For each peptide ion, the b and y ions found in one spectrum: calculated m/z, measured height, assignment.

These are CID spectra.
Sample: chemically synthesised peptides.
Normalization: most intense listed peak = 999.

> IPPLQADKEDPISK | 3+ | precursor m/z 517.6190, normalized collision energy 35
211.144	240	b2
234.145	19	y2
280.158	1	y5++
308.197	6	b3
344.679	2	y6++
347.229	1	y3
408.727	50	y7++
421.281	7	b4
432.253	8	b8++
444.282	270	y4
466.240	2	y8++
496.774	10	b9++
501.759	9	y9++
549.340	8	b5
554.288	196	b10++
559.309	23	y5
565.788	24	y10++
602.814	8	b11++
620.377	8	b6
622.330	37	y11++
659.356	10	b12++
688.351	20	y6
702.872	10	b13++
719.383	999	y13++
735.404	23	b7
816.446	11	y7
863.499	2	b8
931.473	3	y8
1002.510	3	y9
1107.568	8	b10
1130.569	3	y10

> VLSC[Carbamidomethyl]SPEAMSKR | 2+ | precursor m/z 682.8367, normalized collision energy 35
213.160	43	b2
300.192	32	b3
303.214	25	y2
361.187	5	y6++
390.246	93	y3
409.713	89	y7++
453.229	55	y8++
460.222	15	b4
521.286	65	y4
533.244	111	y9++
547.254	34	b5
576.760	999	y10++
592.324	119	y5
633.302	254	y11++
644.307	13	b6
721.366	35	y6
773.350	35	b7
818.419	611	y7
844.387	16	b8
905.451	330	y8
975.427	27	b9
1062.459	5	b10
1065.482	94	y9
1152.514	277	y10
1190.554	20	b11
1265.598	1	y11

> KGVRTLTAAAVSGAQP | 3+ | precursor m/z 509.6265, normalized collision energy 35
186.124	1	b2
221.150	1	b4++
244.129	6	y2
285.192	1	b3
315.166	1	y3
328.216	1	b6++
372.188	2	y4
414.259	1	b8++
441.293	1	b4
449.777	3	b9++
459.220	5	y5
485.296	11	b10++
534.830	45	b11++
542.341	1	b5
558.288	2	y6
578.346	47	b12++
606.857	102	b13++
629.325	1	y7
642.375	105	b14++
671.378	1	y14++
699.889	1	y15++
700.362	1	y8
706.404	999	b15++
756.473	1	b7
771.400	1	y9
827.510	1	b8
898.547	1	b9
969.584	1	b10
1068.652	1	b11
1155.684	1	b12
1283.743	1	b14

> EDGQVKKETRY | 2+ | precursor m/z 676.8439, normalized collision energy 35
302.098	3	b3
329.164	1	b6++
338.182	10	y2
430.157	27	b4
439.230	327	y3
462.269	27	y7++
508.256	3	b9++
526.298	14	y8++
529.225	38	b5
554.809	999	y9++
568.273	161	y4
586.307	253	b10++
612.323	150	y10++
696.367	239	y5
785.415	32	b7
824.462	192	y6
914.458	94	b8
923.531	101	y7
1015.505	5	b9
1051.589	1	y8
1108.611	3	y9
1223.638	1	y10

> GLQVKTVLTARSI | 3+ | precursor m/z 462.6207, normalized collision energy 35
132.102	3	y1
171.113	167	b2
188.121	4	y3++
219.134	12	y2
223.640	3	y4++
263.671	9	b5++
274.164	303	y5++
299.171	138	b3
314.195	20	b6++
330.706	306	y6++
363.729	152	b7++
375.235	111	y3
380.240	20	y7++
398.240	140	b4
420.271	647	b8++
430.764	27	y8++
446.272	464	y4
470.795	93	b9++
494.811	160	y9++
506.314	40	b10++
526.335	67	b5
544.345	579	y10++
547.320	999	y5
584.364	64	b11++
608.375	732	y11++
627.382	116	b6
660.404	207	y6
726.451	257	b7
759.472	6	y7
839.535	138	b8
860.520	1	y8
940.583	3	b9

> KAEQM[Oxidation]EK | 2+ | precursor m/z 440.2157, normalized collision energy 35
147.113	346	y1
200.139	79	b2
229.124	6	b4++
276.128	12	y4++
276.155	12	y2
340.650	11	y5++
367.163	27	b6++
376.168	24	y6++
423.191	311	y3
457.241	8	b4
551.249	24	y4
604.276	17	b5
680.292	8	y5
733.319	999	b6
751.329	234	y6

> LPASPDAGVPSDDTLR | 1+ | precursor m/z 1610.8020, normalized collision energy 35
504.278	105	y4
581.293	2	b6
619.305	8	y5
652.330	2	b7
706.337	2	y6
709.352	2	b8
803.389	82	y7
808.420	18	b9
902.458	19	y8
905.473	4	b10
959.479	46	y9
1030.516	999	y10
1107.532	9	b12
1145.543	39	y11
1222.559	21	b13
1242.596	36	y12
1323.606	3	b14
1329.628	176	y13
1400.665	623	y14
1436.690	14	b15
1497.718	17	y15

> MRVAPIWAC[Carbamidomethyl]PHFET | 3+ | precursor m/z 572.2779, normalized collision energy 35
194.112	1	b3++
229.631	4	b4++
249.108	8	y2
267.121	1	y4++
278.157	68	b5++
288.149	4	b2
315.648	18	y5++
334.699	57	b6++
387.217	23	b3
395.663	77	y6++
396.177	40	y3
458.254	89	b4
533.235	71	y4
555.307	43	b5
580.763	1	y9++
591.799	8	b10++
630.288	575	y5
660.329	23	b11++
664.808	3	y11++
668.391	497	b6
714.342	2	y12++
733.863	37	b12++
790.319	479	y6
792.393	60	y13++
798.384	999	b13++
854.471	174	b7
861.356	279	y7
925.508	91	b8
1047.435	56	y8
1085.538	14	b9
1160.519	1	y9
1182.591	1	b10
1257.572	1	y10

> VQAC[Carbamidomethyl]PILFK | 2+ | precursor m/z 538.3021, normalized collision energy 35
228.134	216	b2
294.181	41	y2
299.171	67	b3
309.205	1	y5++
389.220	3	y6++
407.265	33	y3
424.739	9	y7++
459.202	37	b4
488.768	130	y8++
520.349	30	y4
556.255	2	b5
617.402	130	y5
669.339	22	b6
777.433	170	y6
782.423	41	b7
848.470	999	y7
929.491	32	b8
976.528	9	y8

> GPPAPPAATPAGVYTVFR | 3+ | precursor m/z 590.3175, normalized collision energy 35
175.119	21	y1
211.132	5	y3++
252.134	181	b3
261.655	9	y4++
322.187	178	y2
323.171	981	b4
343.187	430	y5++
392.721	52	y6++
420.224	332	b5
421.232	294	y7++
421.256	294	y3
505.277	133	y9++
517.277	97	b6
522.303	460	y4
591.319	1	y11++
659.351	121	b8
675.364	32	y13++
685.367	999	y5
723.891	461	y14++
759.409	42	y15++
760.399	75	b9
784.435	52	y6
841.457	119	y7
856.462	2	y17++
857.452	9	b10
912.494	201	y8
928.489	3	b11
985.510	18	b12
1009.547	12	y9
1084.579	11	b13
1110.594	1	y10
1247.642	1	b14
1349.721	1	y13
1446.774	2	y14

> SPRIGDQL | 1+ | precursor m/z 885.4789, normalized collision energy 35
341.193	16	b3
375.187	1	y3
432.209	1	y4
454.277	6	b4
511.299	6	b5
545.293	9	y5
626.326	999	b6
701.394	95	y6
754.384	44	b7
798.447	9	y7

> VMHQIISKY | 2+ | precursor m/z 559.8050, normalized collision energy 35
182.081	81	y1
231.116	34	b2
305.163	5	b5++
310.176	80	y2
312.192	4	y5++
368.175	117	b3
376.221	12	y6++
397.208	194	y3
405.221	31	b7++
444.751	999	y7++
469.268	415	b8++
496.234	134	b4
510.271	307	y8++
510.292	307	y4
609.318	219	b5
623.376	128	y5
722.402	494	b6
751.435	153	y6
809.434	303	b7
888.494	209	y7
937.529	122	b8
1019.534	15	y8

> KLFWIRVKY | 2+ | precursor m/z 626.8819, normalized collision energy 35
182.081	18	y1
242.186	43	b2
283.176	6	y4++
288.171	4	b4++
310.176	38	y2
389.255	42	b3
409.245	24	y3
432.758	16	y6++
472.297	37	b7++
506.292	88	y7++
536.345	999	b8++
562.834	247	y8++
565.346	127	y4
575.334	75	b4
678.430	185	y5
688.418	62	b5
844.519	57	b6
864.509	271	y6
943.588	188	b7
1011.577	541	y7
1071.683	44	b8
1124.661	239	y8